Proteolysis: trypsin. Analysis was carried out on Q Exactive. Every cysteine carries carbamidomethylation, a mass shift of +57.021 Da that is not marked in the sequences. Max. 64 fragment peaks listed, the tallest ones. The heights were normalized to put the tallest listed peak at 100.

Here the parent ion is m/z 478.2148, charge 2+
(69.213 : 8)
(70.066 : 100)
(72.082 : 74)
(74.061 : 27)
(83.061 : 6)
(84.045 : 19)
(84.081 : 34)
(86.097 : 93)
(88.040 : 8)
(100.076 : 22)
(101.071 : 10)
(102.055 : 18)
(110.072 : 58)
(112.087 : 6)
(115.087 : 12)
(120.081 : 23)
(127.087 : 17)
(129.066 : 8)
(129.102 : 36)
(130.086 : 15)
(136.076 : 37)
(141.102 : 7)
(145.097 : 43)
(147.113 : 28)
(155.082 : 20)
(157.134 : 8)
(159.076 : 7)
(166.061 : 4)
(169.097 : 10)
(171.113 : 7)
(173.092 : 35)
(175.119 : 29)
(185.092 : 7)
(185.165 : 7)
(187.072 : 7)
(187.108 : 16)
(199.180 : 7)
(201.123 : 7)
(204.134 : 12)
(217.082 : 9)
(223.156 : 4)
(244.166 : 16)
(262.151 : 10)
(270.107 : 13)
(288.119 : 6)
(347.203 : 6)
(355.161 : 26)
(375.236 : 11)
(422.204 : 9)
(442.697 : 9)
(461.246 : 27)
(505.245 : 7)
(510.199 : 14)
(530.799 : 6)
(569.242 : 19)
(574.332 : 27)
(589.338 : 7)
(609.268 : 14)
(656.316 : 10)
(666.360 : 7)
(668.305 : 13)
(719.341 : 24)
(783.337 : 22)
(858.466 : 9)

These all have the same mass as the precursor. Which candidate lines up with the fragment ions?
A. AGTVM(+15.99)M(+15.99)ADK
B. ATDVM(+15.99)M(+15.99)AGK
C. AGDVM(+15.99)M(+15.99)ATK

Answer: B
In terms of matched b and y ions, the counts are 3 for A, 9 for B and 3 for C.

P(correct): 99%
What each peak is: 72.082 -> Imm-V | 74.061 -> Imm-T | 84.081 -> Imm-K-NH3 | 88.040 -> Imm-D | 129.102 -> y1-H2O+ | 130.086 -> y1-NH3+ | 145.097 -> a2+ | 147.113 -> y1+ | 155.082 -> b2-H2O+ | 173.092 -> b2+ | 187.108 -> y2-NH3+ | 204.134 -> y2+ | 270.107 -> b3-H2O+ | 288.119 -> b3+ | 422.204 -> y4+ | 442.697 -> y8++ | 505.245 -> y5-CH4SO+ | 569.242 -> y5+ | 668.305 -> y6+ | 719.341 -> y7-CH4SO+ | 783.337 -> y7+